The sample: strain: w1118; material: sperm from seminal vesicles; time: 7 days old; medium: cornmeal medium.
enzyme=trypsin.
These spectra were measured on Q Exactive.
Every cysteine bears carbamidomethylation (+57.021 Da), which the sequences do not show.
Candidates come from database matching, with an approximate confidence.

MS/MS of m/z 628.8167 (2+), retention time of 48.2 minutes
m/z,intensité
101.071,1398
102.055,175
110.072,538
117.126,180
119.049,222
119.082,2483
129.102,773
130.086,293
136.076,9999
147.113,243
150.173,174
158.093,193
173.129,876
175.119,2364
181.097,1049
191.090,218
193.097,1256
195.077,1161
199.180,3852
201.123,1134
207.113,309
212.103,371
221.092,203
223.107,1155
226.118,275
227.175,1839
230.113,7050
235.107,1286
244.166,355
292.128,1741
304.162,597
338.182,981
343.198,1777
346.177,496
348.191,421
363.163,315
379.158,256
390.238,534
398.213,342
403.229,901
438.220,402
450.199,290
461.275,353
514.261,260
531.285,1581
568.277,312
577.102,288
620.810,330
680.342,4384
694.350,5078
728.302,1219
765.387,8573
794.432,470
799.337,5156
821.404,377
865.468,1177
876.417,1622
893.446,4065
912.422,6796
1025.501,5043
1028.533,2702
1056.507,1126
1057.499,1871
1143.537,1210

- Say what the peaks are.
  175.119 is y1 | 304.162 is y2 | 403.229 is y3 | 531.285 is y4 | 694.350 is y5 | 765.387 is y6 | 893.446 is y7 | 1056.507 is y8 | 1143.537 is y9 | 201.123 is b2 | 158.093 is y1-NH3 | 514.261 is y4-NH3 | 876.417 is y7-NH3 | 438.220 is y7-H2O^2+ | 346.177 is b3-H2O | 173.129 is a2 | 363.163 is int(YQA) | 379.158 is int(SYQ) | 450.199 is int(SYQA) | 101.071 is immonium Q | 102.055 is immonium E | 136.076 is immonium Y

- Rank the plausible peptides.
  LSYQAYQVER (0.99)

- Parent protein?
  FI23145p1 (CG13991-RA, V5P011), residues 1632 to 1641; it is shared, with other genes numbering 2.

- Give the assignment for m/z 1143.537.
  m/z 1143.537 is y9: the last 9 residues (SYQAYQVER), charge 1+.